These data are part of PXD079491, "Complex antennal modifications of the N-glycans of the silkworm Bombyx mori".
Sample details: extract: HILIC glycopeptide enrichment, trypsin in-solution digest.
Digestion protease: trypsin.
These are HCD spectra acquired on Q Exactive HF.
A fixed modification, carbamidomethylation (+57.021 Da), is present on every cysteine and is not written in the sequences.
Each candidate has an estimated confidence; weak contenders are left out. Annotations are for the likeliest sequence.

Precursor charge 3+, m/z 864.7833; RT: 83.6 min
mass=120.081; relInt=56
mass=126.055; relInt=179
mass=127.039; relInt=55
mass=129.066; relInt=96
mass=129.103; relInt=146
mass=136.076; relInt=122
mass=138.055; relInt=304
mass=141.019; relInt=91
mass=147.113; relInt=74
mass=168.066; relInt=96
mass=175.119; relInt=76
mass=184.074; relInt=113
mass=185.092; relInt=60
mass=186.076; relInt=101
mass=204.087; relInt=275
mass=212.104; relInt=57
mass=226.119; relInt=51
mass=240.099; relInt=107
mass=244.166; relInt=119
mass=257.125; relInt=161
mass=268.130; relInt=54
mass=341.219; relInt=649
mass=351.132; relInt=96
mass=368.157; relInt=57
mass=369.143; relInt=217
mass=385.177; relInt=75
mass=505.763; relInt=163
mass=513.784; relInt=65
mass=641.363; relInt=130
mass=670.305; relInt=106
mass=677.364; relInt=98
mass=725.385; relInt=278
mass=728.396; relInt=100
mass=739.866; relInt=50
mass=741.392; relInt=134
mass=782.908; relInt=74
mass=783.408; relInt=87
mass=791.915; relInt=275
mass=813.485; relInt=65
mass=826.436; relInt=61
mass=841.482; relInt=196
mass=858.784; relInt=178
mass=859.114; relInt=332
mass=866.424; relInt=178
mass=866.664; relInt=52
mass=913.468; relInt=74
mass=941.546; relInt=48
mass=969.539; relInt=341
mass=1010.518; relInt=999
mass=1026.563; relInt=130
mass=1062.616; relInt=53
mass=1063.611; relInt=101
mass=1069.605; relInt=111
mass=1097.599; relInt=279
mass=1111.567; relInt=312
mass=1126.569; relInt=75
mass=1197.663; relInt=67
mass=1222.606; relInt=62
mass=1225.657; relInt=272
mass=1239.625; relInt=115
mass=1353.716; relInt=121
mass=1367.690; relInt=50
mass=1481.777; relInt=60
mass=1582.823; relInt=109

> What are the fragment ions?
ion	m/z
y1 +K	147.113
y2 +P	244.166
y3 +P	341.219
y7	725.385
y8 +T	826.436
y9 +S	913.468
y10 +P	1010.518
y10^2+	505.763
y11 +T	1111.567
y12 +Q	1239.625
y13 +Q	1367.690
b5	641.363
b6 +S	728.396
b7 +L	841.482
b8 +Q	969.539
b9 +G	1026.563
b9^2+	513.784
b10 +A	1097.599
b11 +Q	1225.657
b12 +Q	1353.716
b12^2+	677.364
b13 +Q	1481.777
b13^2+	741.392
b14 +T	1582.823
b14^2+	791.915
b21^2+	1126.569
y1-H2O	129.103
y12-NH3	1222.606
y14-NH3^2+	739.866
b14-H2O^2+	782.908
b14-NH3^2+	783.408
a7	813.485
a8	941.546
a10	1069.605
a11	1197.663
p-H2O^3+	858.784
p-NH3^3+	859.114
int GA	129.066
int PS	185.092
int QQ	257.125

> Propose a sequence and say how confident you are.
IRELESLQGAQQQTPSTPSAEPPK - 0.99

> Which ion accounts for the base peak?
The ion observed at m/z 1010.518 is y10. It represents the last 10 residues (PSTPSAEPPK), charge 1+.

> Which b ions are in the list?
b5, b6, b7, b8, b9, b10, b11, b12, b13, b14 and b21.

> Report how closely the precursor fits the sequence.
Calculation gives m/z 864.7803, hence an error of +3.5 ppm.

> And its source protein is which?
KETTIN (Bmkettin, Q8T103), residues 3261 to 3284.